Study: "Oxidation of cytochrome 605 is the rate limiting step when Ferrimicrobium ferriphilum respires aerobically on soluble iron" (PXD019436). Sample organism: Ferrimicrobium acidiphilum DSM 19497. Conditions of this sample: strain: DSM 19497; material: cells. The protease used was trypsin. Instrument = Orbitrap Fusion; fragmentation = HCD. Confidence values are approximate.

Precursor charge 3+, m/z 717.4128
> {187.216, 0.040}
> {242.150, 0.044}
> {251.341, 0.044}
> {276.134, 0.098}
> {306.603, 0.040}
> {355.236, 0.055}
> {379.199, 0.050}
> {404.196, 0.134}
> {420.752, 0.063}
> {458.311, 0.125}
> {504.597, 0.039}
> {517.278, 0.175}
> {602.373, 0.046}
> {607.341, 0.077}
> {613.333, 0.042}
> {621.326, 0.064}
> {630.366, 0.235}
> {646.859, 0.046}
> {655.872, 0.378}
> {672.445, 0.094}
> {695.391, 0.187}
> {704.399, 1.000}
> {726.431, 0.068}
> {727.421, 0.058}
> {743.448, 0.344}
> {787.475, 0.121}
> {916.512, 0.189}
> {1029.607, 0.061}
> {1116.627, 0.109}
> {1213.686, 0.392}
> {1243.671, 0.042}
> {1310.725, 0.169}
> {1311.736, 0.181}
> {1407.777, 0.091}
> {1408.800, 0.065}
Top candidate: FQQLIIPPPSIEDTIGILR
Confidence: 99%
Could also be: none close
Mods: none | Molecular formula: C100H164N24O28 | Monoisotopic mass: 2149.2147 Da | Precursor error: +0.9 ppm | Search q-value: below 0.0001 | Protein: Chaperone protein ClpB (clpB, A0A0D8FVV8) | Organism: Ferrimicrobium acidiphilum | Precursor neutral mass: 2149.217 Da | Residues the ladder does not order: F1-Q2, T14-I15, G16-R19
Annotation: 458.311 [y4], 672.445 [y6], 787.475 [y7], 916.512 [y8], 1029.607 [y9], 1116.627 [y10], 1213.686 [y11], 607.341 [y11^2], 1310.725 [y12], 655.872 [y12^2], 1407.777 [y13], 704.399 [y13^2], 276.134 [b2], 404.196 [b3], 517.278 [b4], 630.366 [b5], 743.448 [b6], 646.859 [y12-18^2], 695.391 [y13-18^2], 613.333 [b5-17], 726.431 [b6-17], 242.150 [int QL], 355.236 [int QLI], 379.199 [int PPPS], 621.326 [int PPPSIE], 1311.736 [y12+i]